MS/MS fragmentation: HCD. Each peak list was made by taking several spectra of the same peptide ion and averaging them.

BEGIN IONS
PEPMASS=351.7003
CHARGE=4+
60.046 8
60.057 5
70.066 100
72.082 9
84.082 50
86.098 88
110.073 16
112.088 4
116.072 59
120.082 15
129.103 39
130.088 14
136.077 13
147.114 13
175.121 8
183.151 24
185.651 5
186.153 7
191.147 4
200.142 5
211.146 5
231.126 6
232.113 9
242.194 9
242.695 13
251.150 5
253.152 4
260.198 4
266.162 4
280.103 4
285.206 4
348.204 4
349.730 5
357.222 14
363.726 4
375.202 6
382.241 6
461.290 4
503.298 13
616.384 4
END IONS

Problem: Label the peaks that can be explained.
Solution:
immonium P: 70.066
immonium L/I: 86.098
immonium K-NH3: 84.082
internal-PI-CO: 183.151
immonium F: 120.082
y6 2+: 357.222
y4: 503.298
y1: 175.121
immonium S: 60.046
y3: 375.202
internal-PI: 211.146
b2: 200.142
y5: 616.384
immonium R-NH3: 112.088

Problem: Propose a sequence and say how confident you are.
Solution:
#1 KAWFSAPIKAER - 99%

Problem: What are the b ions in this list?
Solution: b2.